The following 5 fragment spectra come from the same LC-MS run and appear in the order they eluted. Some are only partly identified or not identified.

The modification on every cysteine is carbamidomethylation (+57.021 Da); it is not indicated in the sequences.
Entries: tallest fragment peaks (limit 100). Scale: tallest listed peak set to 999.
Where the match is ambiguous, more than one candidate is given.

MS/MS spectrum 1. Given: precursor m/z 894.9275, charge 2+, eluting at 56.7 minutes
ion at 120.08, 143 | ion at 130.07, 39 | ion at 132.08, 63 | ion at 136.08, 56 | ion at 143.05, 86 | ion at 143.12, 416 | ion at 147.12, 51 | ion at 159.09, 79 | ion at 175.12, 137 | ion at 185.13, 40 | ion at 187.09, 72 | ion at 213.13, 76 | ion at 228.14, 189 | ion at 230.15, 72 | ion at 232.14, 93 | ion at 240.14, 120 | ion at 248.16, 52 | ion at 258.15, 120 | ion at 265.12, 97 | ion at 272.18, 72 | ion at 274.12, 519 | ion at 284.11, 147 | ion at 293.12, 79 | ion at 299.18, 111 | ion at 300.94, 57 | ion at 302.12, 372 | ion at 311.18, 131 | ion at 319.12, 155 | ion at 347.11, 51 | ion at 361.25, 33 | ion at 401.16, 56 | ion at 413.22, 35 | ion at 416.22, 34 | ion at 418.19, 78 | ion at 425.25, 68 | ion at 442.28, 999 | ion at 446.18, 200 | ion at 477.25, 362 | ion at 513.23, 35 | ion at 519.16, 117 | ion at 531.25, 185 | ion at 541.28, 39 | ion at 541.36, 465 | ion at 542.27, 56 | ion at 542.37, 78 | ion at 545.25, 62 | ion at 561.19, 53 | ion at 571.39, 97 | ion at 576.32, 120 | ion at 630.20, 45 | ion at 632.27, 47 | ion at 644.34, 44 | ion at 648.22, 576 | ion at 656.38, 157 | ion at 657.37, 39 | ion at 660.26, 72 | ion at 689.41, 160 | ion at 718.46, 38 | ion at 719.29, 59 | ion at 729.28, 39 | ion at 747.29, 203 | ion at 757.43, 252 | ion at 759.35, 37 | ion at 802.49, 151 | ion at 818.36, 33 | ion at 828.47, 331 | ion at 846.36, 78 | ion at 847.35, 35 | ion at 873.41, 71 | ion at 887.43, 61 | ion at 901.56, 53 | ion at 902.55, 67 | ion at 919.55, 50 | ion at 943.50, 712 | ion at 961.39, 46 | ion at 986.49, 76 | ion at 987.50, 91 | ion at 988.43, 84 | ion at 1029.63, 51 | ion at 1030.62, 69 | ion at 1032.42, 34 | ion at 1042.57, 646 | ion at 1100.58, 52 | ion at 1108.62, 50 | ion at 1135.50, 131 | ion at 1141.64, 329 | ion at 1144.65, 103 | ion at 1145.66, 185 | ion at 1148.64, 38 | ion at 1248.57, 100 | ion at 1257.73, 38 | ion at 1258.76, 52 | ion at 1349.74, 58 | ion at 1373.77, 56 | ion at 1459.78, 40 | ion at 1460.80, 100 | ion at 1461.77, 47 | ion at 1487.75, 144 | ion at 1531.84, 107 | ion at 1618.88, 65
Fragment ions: y1 +R (175.12), y7 (873.41), y8 +D (988.43), y9 +F (1135.50), y10 +L (1248.57), b2 +(carb)-AL (228.14), b3 +A (299.18), b4 +N (413.22), b5 +Q (541.28), immonium F (120.08)
Assignment: (carb)-ALANQLFDSEDHMVR (confidence 35%); alternatively another sequence or form (confidence 65%)

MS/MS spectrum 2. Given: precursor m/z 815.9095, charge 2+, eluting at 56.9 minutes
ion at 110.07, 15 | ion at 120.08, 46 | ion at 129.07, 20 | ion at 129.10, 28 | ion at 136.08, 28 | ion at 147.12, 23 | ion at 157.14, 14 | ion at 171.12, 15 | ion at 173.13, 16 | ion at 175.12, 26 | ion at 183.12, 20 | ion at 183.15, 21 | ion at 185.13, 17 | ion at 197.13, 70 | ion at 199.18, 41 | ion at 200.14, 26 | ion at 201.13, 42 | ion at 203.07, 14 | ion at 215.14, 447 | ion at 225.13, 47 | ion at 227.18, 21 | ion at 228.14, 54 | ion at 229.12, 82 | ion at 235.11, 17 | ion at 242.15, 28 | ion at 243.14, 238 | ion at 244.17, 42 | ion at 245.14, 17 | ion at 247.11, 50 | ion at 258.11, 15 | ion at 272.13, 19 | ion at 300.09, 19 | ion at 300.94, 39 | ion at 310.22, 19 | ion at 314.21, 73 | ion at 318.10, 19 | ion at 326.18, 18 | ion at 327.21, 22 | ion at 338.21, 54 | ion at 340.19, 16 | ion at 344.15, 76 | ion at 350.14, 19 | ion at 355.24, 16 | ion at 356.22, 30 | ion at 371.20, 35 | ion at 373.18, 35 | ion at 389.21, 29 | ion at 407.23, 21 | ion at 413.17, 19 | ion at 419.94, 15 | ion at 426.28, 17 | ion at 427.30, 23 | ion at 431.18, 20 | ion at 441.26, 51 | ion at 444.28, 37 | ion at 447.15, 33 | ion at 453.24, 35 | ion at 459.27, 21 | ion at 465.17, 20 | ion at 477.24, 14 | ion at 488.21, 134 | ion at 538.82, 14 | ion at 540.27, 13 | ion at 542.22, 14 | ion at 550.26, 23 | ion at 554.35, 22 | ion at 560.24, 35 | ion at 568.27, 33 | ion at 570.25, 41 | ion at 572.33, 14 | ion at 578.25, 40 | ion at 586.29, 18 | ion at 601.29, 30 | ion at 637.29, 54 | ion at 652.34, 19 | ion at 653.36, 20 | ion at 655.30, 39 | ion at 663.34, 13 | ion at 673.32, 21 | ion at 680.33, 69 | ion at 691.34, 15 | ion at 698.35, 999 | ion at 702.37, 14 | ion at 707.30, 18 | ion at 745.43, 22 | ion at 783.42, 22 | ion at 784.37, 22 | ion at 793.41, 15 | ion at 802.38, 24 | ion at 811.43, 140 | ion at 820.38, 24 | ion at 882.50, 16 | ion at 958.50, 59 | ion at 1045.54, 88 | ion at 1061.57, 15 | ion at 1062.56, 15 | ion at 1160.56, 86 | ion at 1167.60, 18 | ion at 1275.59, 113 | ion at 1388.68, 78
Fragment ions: y1 +K (147.12), y3 +N(-nh3)E (373.18), y4 +D (488.21), y5 +I (601.29), y6 +P (698.35), y7 +I (811.43), y8 +F (958.50), y9 +S (1045.54), y10 +D (1160.56), y11 +D (1275.59), y12 +L (1388.68), b2 +EI (243.14), b3 +L (356.22), b6 +DDS (673.32), b7 +F (820.38), y1-H2O (129.10), y6-H2O (680.33), b2-H2O (225.13), b3-H2O (338.21), b4-H2O (453.24), b5-H2O (568.27), b6-H2O (655.30), b7-H2O (802.38), a2 (215.14), internal-IL-CO (199.18), internal-LD-CO (201.13), internal-DS (203.07), internal-IL (227.18), internal-LD (229.12), internal-SF (235.11), internal-DDS-H2O (300.09), internal-DDS (318.10), internal-PID (326.18), internal-LDD (344.15), internal-DSF (350.14), internal-LDDS (431.18), internal-DDSF (465.17), immonium F (120.08)
Assignment: EILDDSFIPIDN(-nh3)EK (confidence 70%); alternatively another sequence or form (confidence 30%)

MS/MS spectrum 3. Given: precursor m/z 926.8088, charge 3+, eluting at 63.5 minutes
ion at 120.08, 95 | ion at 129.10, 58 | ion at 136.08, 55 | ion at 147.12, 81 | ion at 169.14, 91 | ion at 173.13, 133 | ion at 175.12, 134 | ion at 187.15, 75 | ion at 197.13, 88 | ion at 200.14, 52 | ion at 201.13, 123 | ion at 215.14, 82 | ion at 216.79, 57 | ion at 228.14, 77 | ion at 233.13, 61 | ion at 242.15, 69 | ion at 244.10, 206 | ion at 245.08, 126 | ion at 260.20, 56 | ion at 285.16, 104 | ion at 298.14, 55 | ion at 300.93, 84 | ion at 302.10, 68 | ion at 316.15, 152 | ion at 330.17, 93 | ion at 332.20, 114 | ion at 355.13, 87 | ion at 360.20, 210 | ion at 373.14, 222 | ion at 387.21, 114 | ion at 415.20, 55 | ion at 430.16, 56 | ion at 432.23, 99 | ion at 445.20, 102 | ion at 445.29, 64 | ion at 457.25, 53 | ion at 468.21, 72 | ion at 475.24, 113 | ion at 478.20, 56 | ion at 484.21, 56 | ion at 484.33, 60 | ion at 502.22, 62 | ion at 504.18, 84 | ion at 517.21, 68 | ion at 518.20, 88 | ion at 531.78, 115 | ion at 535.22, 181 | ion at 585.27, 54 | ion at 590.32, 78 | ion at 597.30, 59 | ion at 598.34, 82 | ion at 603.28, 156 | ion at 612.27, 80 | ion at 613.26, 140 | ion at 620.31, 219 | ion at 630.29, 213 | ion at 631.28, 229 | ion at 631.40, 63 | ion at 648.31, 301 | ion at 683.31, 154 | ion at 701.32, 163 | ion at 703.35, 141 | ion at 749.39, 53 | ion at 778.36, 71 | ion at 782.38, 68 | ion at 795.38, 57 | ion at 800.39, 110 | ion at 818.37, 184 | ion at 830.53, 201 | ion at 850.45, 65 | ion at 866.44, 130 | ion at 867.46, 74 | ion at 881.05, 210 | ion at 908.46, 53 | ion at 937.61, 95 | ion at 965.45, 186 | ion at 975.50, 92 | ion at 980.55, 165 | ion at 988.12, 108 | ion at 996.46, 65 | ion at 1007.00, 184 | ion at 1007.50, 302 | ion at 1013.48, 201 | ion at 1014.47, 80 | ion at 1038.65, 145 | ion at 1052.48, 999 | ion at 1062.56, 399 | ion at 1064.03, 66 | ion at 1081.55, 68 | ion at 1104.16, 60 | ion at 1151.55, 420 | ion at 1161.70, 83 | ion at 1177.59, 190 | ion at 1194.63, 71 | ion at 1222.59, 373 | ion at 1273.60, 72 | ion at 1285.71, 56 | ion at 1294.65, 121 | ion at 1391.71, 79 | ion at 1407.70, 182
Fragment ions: y1 +K (147.12), y2 +I (260.20), y5 +SNE (590.32), y7 +FE (866.44), y9 +PV (1062.56), y9(2+) (531.78), y10 +D (1177.59), y12 +TL (1391.71), b9 (1013.48), b11 +PY (1273.60), y1-H2O (129.10), y18-H2O(2+) (1081.55), b9-NH3 (996.46), immonium F (120.08), immonium Y (136.08)
Assignment: LGVQAEWDNPYITLDPVFESNEIK as its M+1 isotope (confidence 90%)
PTMs: none | Share of listed intensity explained: 14% | Protein's organism: Brochothrix thermosphacta

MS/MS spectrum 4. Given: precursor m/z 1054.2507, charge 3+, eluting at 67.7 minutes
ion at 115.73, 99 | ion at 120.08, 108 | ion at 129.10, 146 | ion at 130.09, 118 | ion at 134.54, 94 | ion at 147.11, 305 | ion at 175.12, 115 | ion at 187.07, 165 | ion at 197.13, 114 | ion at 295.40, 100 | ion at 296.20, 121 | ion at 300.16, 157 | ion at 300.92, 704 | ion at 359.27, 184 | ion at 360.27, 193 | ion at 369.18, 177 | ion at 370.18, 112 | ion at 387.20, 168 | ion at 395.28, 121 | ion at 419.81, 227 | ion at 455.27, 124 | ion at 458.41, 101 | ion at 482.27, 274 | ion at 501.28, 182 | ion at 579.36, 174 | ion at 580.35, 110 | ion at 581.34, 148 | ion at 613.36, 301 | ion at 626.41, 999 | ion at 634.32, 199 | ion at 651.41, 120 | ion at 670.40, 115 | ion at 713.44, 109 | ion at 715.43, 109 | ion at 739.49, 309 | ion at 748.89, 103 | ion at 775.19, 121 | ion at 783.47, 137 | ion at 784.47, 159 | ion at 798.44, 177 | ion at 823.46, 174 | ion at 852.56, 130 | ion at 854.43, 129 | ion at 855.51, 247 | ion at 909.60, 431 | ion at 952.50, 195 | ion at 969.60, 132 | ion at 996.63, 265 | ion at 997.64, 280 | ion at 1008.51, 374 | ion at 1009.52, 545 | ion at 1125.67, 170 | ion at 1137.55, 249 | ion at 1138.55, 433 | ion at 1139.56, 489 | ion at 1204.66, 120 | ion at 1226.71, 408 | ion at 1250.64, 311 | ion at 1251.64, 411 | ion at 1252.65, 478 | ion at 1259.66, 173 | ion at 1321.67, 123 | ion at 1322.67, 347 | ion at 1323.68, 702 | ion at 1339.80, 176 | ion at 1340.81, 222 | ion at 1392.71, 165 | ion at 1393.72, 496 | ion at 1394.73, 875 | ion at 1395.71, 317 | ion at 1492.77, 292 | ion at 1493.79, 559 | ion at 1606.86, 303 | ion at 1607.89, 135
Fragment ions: y1 +R (175.12), y6 (626.41), y7 +L (739.49), y8 +L (852.56), y9 +G (909.60), y10 +S (996.63), y11 +E (1125.67), y12 +T (1226.71), y13 +L (1339.80), y13(2+) (670.40), b6 (634.32), b12 (1259.66), b29(2+) (1492.77), y16-H2O(2+) (855.51), b19-H2O(2+) (1008.51), immonium F (120.08), y10 13C (997.64)
Assignment: FATEGKPVLGVCN(deam)GFQILTESGLLPGALIR as its M+2 isotope (confidence 80%); alternatively FATEGKPVLGVCNGFQ(deam)ILTESGLLPGALIR as its M+2 isotope (confidence 5%); alternatively another sequence or form (confidence 15%)
Protein's organism: Brochothrix thermosphacta

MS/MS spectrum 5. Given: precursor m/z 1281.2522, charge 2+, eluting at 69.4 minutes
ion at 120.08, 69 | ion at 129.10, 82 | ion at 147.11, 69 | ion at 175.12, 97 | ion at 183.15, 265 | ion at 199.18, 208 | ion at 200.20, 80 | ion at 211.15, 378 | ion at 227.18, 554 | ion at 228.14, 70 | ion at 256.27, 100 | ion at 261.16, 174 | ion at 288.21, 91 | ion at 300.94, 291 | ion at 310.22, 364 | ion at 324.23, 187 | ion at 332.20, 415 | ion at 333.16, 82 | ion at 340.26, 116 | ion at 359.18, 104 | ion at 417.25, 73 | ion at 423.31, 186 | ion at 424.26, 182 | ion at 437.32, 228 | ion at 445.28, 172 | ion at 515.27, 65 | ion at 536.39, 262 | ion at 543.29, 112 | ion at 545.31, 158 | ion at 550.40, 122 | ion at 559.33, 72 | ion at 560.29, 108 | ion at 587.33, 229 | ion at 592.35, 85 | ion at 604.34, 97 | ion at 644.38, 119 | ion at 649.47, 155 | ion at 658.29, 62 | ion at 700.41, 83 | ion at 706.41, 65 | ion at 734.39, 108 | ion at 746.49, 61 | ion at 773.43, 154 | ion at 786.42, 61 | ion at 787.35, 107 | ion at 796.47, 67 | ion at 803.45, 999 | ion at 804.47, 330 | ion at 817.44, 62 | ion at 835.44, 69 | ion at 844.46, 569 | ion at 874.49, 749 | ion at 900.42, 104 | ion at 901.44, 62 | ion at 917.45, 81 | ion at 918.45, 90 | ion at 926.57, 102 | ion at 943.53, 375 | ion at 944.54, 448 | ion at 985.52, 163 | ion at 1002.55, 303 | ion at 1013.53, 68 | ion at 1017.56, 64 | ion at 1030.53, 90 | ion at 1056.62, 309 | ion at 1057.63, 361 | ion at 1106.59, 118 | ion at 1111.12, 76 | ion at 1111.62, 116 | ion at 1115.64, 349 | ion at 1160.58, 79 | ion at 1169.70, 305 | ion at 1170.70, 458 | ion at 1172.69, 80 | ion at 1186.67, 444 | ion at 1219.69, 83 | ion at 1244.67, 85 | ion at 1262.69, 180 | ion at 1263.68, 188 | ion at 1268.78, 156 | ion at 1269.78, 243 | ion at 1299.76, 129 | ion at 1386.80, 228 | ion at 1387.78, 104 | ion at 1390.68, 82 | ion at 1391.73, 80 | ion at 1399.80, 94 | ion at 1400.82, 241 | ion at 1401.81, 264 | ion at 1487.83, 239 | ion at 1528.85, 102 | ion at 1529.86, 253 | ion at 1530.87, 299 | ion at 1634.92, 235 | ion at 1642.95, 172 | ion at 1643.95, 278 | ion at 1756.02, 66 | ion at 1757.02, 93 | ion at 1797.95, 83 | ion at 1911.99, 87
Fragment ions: y1 +K (147.11), y2 +N (261.16), y3 +A (332.20), y4 +I (445.28), y5 +F (592.35), y6 +N (706.41), y7 +P (803.45), y8 +A (874.49), y9 +Q (1002.55), y10 +L (1115.64), y11 +A (1186.67), y12 +L (1299.76), y13 +S (1386.80), y14 +T (1487.83), y15 +F (1634.92), y16 +Y (1797.95), y20(2+) (1111.12), b2 +IL (227.18), b3 +L (340.26), b4 +P (437.32), b5 +I (550.40), b6 +V (649.47), b8 +NY (926.57), y1-H2O (129.10), y7-NH3 (786.42), y9-NH3 (985.52), b7-NH3 (746.49), b9-NH3 (1056.62), a2 (199.18), internal-PIV (310.22), internal-LLP (324.23), internal-PNF (359.18), internal-LPIV (423.31), internal-PIVN (424.26), internal-PIVNY (587.33), internal-PIVNYF (734.39), immonium F (120.08), b9-NH3 13C (1057.63), y20(2+) 13C (1111.62)
Assignment: ILLPIVNYFTSLALQAPNFIANK as its M+1 isotope (confidence 99%)
PTMs: none | Share of listed intensity explained: 48%

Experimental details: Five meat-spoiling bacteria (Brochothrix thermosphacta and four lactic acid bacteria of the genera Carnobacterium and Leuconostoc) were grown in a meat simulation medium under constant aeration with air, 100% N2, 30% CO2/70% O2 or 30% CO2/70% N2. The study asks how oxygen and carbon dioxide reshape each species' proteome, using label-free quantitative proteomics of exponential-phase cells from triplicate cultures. Recorded for this sample: material: bacterial cells; medium: meat simulation medium; time: exponential growth phase. Proteins were subjected to digestion with trypsin. The peptide ions were fragmented by HCD; the mass spectrometer was Q Exactive HF-X.